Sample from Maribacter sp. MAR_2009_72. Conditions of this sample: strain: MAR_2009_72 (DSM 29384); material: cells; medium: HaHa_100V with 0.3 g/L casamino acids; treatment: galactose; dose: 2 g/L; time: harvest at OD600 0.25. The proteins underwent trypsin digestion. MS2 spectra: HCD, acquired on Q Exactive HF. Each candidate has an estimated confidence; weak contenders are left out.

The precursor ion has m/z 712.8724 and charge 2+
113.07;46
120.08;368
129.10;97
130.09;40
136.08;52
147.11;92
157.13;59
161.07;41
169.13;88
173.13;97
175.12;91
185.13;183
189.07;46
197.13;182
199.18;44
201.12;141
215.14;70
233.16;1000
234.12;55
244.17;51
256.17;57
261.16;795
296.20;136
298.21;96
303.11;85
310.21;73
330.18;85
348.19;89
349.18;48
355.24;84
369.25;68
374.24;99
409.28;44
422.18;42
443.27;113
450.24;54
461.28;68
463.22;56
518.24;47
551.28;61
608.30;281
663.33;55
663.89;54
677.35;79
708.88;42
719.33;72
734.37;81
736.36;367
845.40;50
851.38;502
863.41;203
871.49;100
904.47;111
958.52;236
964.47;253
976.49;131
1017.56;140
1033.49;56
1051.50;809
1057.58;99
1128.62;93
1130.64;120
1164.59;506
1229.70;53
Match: FIISLDQGTTSSR
Certainty: almost certain, 99%
Mods: none; Formula: C61H101N17O22; Theoretical neutral mass: 1423.7307 Da; Precursor error: -0.3 ppm; Bonds covered: 9 of 12; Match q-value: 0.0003; Protein match: Glycerol kinase (glpK, A0ABY0UYP2); Neutral mass: 1423.730 Da
Ion assignments: 120.08 imm F; 173.13 IS-CO internal; 175.12 y1; 201.12 IS internal; 233.16 a2; 261.16 b2; 349.18 y3; 374.24 b3; 443.27 b4-H2O; 461.28 b4; 551.28 y5; 608.30 y6; 719.33 y7-NH3; 736.36 y7; 851.38 y8; 964.47 y9; 1033.49 y10-H2O; 1051.50 y10; 1164.59 y11
Apparently also in the isolation window: GMNFIEATVDSNK (2+, m/z 713.34): 147.11 y1; 189.07 b2; 303.11 b3; 348.19 y3; 463.22 y4; 663.33 y6; 734.37 y7; 863.41 y8; 976.49 y9